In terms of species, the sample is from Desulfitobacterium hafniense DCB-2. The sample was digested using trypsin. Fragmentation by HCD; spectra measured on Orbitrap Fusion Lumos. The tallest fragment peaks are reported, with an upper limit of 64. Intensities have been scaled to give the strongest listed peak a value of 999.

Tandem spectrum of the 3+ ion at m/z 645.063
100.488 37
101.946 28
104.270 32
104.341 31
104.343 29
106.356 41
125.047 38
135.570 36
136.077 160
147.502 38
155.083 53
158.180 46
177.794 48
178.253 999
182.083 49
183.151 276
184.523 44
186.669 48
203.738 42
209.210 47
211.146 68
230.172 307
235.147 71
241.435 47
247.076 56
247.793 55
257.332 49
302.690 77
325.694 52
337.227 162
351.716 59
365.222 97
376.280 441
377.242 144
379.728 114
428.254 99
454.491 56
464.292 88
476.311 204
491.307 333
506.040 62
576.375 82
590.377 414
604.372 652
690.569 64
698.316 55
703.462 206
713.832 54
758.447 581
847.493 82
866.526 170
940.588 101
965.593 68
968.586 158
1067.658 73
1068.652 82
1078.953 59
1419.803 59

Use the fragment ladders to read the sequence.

The precursor ion (m/z 645.063, charge 3+) has a neutral mass of 1932.167 Da.

Starting from water plus a proton (19.018), the y series reads from the C-terminus:
y1 376.280: +357.262 = K(+229.16)
y2 491.307: +115.027 = D
y3 590.377: +99.070 = V
y4 703.462: +113.085 = L/I
y5 866.526: +163.064 = Y
y6 965.593: +99.067 = V
The gap from the last y ion to the whole peptide (MH+) is 967.58, which corresponds to an unread stretch

b-ion series, N-terminus onward, starting at 1.007 (a proton):
b1 377.242: +376.235 = F with the terminal +229.16
b2 476.311: +99.069 = V
b3 604.372: +128.061 = Q
b5 758.447: +154.075 = possibly G + P (order not shown)
b7 968.586: +210.139 = possibly L/I + P (order not shown)
b8 1067.658: +99.072 = V

Putting the steps together: [TMT6plex]-FVQ[154.075][210.139]VYLVDK[TMT6plex]. This is not a full sequence. L stands for leucine or isoleucine, which have the same mass.

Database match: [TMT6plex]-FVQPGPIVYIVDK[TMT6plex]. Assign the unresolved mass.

PG weighs 154.074, for the gap of 154.075.
PI weighs 210.137, for the gap of 210.139.
The peptide's calculated mass is 1932.149 Da.

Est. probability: 99%
Fragment ions: 376.280 [y1], 491.307 [y2], 590.377 [y3], 703.462 [y4], 866.526 [y5], 965.593 [y6], 377.242 [b1], 476.311 [b2], 604.372 [b3], 758.447 [b5], 968.586 [b7], 1067.658 [b8], 576.375 [a3], 940.588 [a7], 155.083 [int(PG)], 183.151 [int(PI-CO)], 211.146 [int(PI)], 365.222 [int(PGPI)], 464.292 [int(PGPIV)], 136.077 [imm Y], 230.172 [cleaved tag], 1068.652 [b8 M+1]